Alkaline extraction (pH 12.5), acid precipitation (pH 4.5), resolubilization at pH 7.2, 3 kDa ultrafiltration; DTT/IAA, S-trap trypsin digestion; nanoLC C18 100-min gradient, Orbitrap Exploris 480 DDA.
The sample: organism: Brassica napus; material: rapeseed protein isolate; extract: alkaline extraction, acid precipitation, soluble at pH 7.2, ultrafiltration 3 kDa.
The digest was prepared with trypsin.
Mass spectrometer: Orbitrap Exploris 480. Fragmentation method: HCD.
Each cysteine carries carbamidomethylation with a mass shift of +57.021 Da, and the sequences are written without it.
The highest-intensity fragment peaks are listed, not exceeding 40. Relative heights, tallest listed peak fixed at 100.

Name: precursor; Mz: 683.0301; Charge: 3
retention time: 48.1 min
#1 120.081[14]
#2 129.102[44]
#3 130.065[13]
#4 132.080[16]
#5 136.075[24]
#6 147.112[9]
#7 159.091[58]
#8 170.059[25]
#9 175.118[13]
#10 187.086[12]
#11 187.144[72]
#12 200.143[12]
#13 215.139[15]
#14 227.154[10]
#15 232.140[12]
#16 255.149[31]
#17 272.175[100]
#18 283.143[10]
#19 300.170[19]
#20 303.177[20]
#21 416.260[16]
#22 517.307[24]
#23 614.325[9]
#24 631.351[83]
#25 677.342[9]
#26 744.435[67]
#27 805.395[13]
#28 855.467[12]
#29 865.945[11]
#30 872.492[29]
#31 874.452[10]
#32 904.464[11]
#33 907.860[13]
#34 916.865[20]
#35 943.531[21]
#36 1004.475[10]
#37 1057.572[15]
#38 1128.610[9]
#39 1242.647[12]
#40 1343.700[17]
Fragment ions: {"imm. F": 120.081, "imm. W": 159.091, "y(1)+": 175.118, "internal-TL-CO": 187.144, "internal-TL": 215.139, "y(2)+": 232.140, "a(2)+": 272.175, "b(2)+": 300.170, "y(3)+": 303.177, "y(4)+": 416.260, "y(5)+": 517.307, "y(6)-NH3+": 614.325, "y(6)+": 631.351, "y(7)+": 744.435, "y(8)-NH3+": 855.467, "y(16)-NH3++": 865.945, "y(8)+": 872.492, "y(16)++": 874.452, "y(9)+": 943.531, "y(10)+": 1057.572, "y(11)+": 1128.610, "y(12)+": 1242.647, "y(13)+": 1343.700}
Suggested sequence: WIEFKTNANAQINTLAGR, very high
Mods: none; Theoretical neutral mass: 2046.0647 Da; Mass error: +1.9 ppm; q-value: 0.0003; Residues the ladder does not order: W1-I2, E3-K5